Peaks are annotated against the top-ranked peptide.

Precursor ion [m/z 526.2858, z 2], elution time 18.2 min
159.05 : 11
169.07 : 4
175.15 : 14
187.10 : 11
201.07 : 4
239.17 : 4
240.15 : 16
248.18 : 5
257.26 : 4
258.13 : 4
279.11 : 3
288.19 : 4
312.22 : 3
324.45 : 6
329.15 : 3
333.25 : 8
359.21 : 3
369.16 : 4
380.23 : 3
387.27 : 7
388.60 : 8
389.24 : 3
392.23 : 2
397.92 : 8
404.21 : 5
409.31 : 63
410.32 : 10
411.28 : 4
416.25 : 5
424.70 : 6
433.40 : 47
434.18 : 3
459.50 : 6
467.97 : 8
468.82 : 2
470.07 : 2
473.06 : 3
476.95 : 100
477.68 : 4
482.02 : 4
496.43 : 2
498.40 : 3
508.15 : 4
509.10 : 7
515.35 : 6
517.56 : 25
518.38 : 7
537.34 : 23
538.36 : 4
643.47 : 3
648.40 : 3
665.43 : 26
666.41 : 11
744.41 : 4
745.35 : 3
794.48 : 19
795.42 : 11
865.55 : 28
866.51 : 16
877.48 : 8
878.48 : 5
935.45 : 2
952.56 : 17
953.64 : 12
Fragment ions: 159.05 is a2; 169.07 is b2-H2O; 175.15 is y1; 187.10 is b2; 240.15 is b3-H2O; 312.22 is y2; 333.25 is y5++; 359.21 is a4; 369.16 is b4-H2O; 387.27 is b4; 392.23 is y3-NH3; 397.92 is y6++; 409.31 is y3; 410.32 is y3 isotope; 433.40 is y7++; 476.95 is y8++; 515.35 is b5; 517.56 is prec-H2O++; 537.34 is y4; 538.36 is y4 isotope; 643.47 is b6; 648.40 is y5-NH3; 665.43 is y5; 666.41 is y5 isotope; 794.48 is y6; 795.42 is y6 isotope; 865.55 is y7; 866.51 is y7 isotope; 877.48 is b8; 878.48 is b8 isotope; 952.56 is y8; 953.64 is y8 isotope
First choice: VSAEQKPHR
Posterior probability: 99%
Modified residues: none; Backbone bonds with an ion: 8 of 8; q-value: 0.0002; Measured neutral mass: 1050.557 Da; Stretches of unproven order: none

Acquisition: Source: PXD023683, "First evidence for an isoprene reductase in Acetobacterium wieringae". Sample conditions: organism: enrichment culture (Acetobacterium wieringae and Comamonas sp.); material: cells; medium: H2/bicarbonate minimal medium; treatment: no isoprene; time: 10 days. Enzyme: trypsin. Fragmentation was carried out by HCD, with Orbitrap Fusion Lumos as the instrument. Fragment masses are of low resolution, good to about 0.5 m/z.